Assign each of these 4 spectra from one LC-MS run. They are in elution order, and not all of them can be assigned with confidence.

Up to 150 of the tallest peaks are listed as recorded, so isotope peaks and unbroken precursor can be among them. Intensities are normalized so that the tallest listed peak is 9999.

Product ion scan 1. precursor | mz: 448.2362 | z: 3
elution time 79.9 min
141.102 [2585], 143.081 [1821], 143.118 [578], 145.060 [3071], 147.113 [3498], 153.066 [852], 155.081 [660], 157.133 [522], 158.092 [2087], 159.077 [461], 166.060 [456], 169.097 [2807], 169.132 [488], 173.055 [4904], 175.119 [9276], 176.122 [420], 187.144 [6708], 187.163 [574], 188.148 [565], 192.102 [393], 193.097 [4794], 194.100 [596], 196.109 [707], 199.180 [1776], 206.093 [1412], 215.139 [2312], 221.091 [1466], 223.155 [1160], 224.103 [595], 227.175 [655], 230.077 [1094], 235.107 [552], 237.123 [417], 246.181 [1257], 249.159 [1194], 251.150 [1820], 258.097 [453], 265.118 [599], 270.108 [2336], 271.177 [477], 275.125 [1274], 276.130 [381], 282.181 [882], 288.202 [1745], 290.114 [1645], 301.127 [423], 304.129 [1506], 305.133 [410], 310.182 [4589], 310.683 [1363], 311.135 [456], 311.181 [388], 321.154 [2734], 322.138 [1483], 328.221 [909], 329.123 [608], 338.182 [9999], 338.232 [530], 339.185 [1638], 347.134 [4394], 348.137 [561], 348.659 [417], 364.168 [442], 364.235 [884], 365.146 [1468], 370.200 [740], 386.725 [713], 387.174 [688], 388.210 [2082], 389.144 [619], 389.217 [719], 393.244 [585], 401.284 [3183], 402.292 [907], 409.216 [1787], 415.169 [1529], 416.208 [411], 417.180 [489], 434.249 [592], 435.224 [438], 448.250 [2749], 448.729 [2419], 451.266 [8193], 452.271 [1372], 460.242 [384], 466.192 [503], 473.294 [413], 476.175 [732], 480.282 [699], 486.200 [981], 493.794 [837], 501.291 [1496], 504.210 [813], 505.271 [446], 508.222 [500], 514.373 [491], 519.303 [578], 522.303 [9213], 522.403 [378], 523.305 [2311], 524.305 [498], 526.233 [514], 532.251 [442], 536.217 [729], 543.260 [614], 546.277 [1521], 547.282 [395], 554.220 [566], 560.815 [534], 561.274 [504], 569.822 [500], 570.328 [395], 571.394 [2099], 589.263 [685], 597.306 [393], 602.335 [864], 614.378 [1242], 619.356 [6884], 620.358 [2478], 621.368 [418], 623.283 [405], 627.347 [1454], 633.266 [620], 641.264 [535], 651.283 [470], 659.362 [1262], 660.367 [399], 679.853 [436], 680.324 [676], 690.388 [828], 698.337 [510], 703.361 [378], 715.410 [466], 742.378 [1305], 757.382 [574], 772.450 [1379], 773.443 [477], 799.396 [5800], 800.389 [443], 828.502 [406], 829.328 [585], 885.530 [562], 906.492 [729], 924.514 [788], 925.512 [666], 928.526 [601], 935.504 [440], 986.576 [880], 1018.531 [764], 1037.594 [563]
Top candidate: GGYHPEMGLLLR (confidence 0.90)
Modified residues: none; Monoisotopic mass: 1341.6863 Da; Precursor mass error: +0.3 ppm; Share of listed intensity explained: 12%; From protein: Leucine/isoleucine/valine transporter subunit, periplasmic-binding component of ABC superfamily (livK1, Q1LKG9); Species: Cupriavidus metallidurans; Neutral mass: 1341.687 Da
Ions assigned:
ion	m/z
y1	175.119
y2	288.202
y3	401.284
y4	514.373
y5	571.394
y8	928.526
b4	415.169
b6	641.264
b8	829.328
y1-NH3	158.092
y2-NH3	271.177
a4	387.174
y1 isotope	176.122
y3 isotope	402.292

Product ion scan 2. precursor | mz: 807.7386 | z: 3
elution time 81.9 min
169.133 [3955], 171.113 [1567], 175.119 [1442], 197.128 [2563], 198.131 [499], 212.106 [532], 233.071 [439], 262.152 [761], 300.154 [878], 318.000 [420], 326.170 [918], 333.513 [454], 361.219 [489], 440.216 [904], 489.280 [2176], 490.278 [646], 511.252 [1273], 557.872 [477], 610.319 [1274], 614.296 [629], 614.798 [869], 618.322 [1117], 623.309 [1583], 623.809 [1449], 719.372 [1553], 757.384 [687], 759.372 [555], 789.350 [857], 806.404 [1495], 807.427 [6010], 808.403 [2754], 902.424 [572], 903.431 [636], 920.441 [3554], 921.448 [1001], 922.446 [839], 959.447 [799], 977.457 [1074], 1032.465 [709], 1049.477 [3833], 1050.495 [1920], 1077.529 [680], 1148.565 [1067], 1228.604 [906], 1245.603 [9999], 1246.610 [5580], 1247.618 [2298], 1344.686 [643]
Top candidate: AVEAGTVEYGVVPVENSTEGAVSR picked at isotope +1 (confidence 0.99)
Modified residues: none; Monoisotopic mass: 2419.1867 Da; Share of listed intensity explained: 78%; From protein: Bifunctional chorismate mutase/prephenate dehydratase (pheA, Q1LQH4); Species: Cupriavidus metallidurans; Neutral mass: 2420.194 Da (M+1 peak)
Ions assigned:
ion	m/z
y1	175.119
y2	262.152
y3	361.219
y5	489.280
y6	618.322
y7	719.372
y10	1049.477
y11	1148.565
y12	1245.603
y12 2+	623.309
y13	1344.686
b2	171.113
b3	300.154
b8	757.384
b9	920.441
b10	977.457
y9-NH3	903.431
y10-NH3	1032.465
y12-NH3	1228.604
y12-H2O 2+	614.296
y12-NH3 2+	614.798
b6-H2O	511.252
b7-H2O	610.319
b9-H2O	902.424
b10-H2O	959.447
internal-VP-CO	169.133
internal-VP	197.128
internal-PVE	326.170
internal-PVEN	440.216
internal-VP isotope	198.131
y12 2+ isotope	623.809
b9 isotope	921.448
b9 2nd isotope	922.446
y12 isotope	1246.610
y12 2nd isotope	1247.618

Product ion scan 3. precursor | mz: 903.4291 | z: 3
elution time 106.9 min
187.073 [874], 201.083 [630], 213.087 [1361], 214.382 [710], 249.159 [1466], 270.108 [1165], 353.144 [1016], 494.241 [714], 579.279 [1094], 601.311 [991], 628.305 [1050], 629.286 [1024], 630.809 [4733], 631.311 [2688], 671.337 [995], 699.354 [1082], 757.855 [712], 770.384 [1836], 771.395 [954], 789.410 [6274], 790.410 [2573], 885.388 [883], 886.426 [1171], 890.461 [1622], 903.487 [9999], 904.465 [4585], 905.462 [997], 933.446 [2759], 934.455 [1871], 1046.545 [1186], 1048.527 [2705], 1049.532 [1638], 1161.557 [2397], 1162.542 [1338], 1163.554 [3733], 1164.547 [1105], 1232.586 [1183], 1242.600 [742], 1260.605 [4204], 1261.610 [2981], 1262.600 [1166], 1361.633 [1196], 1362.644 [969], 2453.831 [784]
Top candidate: YLVDHAAYIDAESPN(deam)GTTPLMMAAR (confidence 0.90)
Modified residues: deamidation on N15; Monoisotopic mass: 2707.2622 Da; Precursor mass error: +1.2 ppm; Share of listed intensity explained: 66%; From protein: Ankyrin repeat protein (ANK) (arp3, Q1LMC3); Species: Cupriavidus metallidurans; Neutral mass: 2707.265 Da
Ions assigned:
ion	m/z
y5	579.279
y7	789.410
y8	890.461
y10	1048.527
y11	1163.554
y12	1260.605
y12 2+	630.809
b5	628.305
b6	699.354
b7	770.384
b8	933.446
b9	1046.545
b10	1161.557
b11	1232.586
b12	1361.633
y12-H2O	1242.600
a2	249.159
internal-DA	187.073
internal-PN(deam)	213.087
internal-PN(deam)G	270.108
y12 2+ isotope	631.311
y7 isotope	790.410
b8 isotope	934.455
y10 isotope	1049.532
y11 isotope	1164.547
y12 isotope	1261.610
b12 isotope	1362.644

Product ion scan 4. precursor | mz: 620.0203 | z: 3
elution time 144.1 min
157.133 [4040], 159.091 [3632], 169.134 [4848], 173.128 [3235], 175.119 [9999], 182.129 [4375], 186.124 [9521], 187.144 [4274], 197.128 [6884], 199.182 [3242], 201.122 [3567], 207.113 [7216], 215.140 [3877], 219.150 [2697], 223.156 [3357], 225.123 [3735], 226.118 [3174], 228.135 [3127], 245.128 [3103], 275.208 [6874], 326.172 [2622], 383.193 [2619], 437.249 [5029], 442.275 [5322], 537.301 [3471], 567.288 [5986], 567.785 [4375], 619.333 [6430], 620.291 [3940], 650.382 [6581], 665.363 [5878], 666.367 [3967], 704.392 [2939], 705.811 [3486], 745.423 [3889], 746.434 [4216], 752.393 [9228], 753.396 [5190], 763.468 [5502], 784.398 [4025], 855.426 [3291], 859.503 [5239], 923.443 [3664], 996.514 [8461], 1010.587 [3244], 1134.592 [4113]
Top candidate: QVVQLDS(-h2o)PFVLLFDKK (confidence 0.45) or QVVQLD(-h2o)SPFVLLFDKK (confidence 0.35)
Neutral mass: 1857.039 Da
Ions assigned, taking the likeliest candidate:
ion	m/z
y2	275.208
y4	537.301
y5	650.382
y6	763.468
b2	228.135
b7	752.393
b9	996.514
y6-NH3	746.434
b4-H2O	437.249
b6-H2O	665.363
b6-H2O isotope	666.367
b7 isotope	753.396

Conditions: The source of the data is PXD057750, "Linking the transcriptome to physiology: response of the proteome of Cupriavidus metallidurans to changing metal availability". The biological material was derived from Cupriavidus metallidurans CH34. Sample conditions: medium: Tris-buffered mineral salt medium with sodium gluconate. Peptides were produced with trypsin as the protease. Instrument: Orbitrap Exploris 480; fragmentation: HCD.